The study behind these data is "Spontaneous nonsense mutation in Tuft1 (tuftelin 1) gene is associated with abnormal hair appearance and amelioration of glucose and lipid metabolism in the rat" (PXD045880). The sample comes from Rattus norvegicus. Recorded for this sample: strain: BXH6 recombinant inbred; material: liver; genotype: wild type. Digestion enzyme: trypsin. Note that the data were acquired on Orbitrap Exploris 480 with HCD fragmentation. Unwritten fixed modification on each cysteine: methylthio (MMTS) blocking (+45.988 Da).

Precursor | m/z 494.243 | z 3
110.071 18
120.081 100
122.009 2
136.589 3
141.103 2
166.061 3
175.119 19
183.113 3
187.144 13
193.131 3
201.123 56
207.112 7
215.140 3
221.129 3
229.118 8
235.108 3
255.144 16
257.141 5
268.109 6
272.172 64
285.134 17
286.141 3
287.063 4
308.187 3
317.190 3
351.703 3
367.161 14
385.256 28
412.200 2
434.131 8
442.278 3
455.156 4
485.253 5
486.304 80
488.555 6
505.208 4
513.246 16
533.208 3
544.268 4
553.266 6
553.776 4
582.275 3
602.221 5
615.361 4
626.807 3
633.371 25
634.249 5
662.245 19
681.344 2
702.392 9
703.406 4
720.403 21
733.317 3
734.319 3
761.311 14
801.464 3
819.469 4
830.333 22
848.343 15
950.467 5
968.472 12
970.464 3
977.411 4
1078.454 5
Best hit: DLFHCVSFTIPR
How sure: more likely than not, 75%
Not ruled out: DLFHCVSFTLPR [less likely, 25%]
Ion assignments under the best match: {"110.071": "H immonium", "120.081": "F immonium", "136.589": "y2^2", "175.119": "y1", "187.144": "internal TI-CO", "193.131": "y3^2", "201.123": "a2", "207.112": "internal SF-CO", "215.140": "internal TI", "229.118": "b2", "235.108": "internal SF", "255.144": "y2-NH3", "257.141": "internal FH-CO", "272.172": "y2", "285.134": "internal FH", "287.063": "internal HC", "308.187": "y5-H2O^2", "317.190": "y5^2", "351.703": "y6-H2O^2", "385.256": "y3", "434.131": "internal FHC", "485.253": "a4", "486.304": "y4", "513.246": "b4", "544.268": "y9-H2O^2", "553.266": "y9^2", "615.361": "y5-H2O", "626.807": "y10^2", "633.371": "y5", "634.249": "a5", "662.245": "b5", "702.392": "y6-H2O", "720.403": "y6", "733.317": "a6", "761.311": "b6", "801.464": "y7-H2O", "819.469": "y7", "830.333": "b7-H2O", "848.343": "b7", "950.467": "y8-H2O", "968.472": "y8", "1078.454": "b9-H2O"}